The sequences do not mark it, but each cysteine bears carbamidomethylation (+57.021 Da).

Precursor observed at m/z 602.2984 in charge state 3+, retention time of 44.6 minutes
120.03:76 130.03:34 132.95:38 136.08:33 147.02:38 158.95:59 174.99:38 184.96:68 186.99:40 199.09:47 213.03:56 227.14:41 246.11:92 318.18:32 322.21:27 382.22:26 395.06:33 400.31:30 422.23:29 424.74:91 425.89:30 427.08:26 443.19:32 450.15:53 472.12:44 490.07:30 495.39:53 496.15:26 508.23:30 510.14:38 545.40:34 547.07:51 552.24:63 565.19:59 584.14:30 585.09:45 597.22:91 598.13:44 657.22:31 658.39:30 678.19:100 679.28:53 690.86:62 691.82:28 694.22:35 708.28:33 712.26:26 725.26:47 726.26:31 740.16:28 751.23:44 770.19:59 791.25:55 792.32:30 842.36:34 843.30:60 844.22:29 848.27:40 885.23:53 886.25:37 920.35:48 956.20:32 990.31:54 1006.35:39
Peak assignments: y1 174.99; y2 322.21; y3 450.15; y4 597.22; y5 725.26; y6 885.23; b2 186.99; b4 395.06; b6 565.19; b8 791.25; b9 920.35; a2 158.95; b12(2+) or b7 678.19; F immonium 120.03; y4 iso1 598.13; b8 iso1 792.32; y6 iso1 886.25
Top hit: DAAHLGLLECQFQFR
Confidence: very high
Monoisotopic mass: 1803.8726 Da
Mass error: +0.4 ppm
Matched intensity: 31%
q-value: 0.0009
From protein: Protein Wnt-9b (WNT9B, O14905)
Protein's organism: Homo sapiens
Stretches of unproven order: D1-A2, A3-H4, L5-G6

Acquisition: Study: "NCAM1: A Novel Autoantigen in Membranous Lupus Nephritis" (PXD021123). Organism of origin: Homo sapiens. Sample conditions: material: frozen kidney biopsy tissue; extract: IgG co-immunoprecipitation (protein G beads). enzyme=trypsin. The measurements were made on Orbitrap Fusion Lumos. Fragment masses are of low resolution, good to about 0.5 m/z.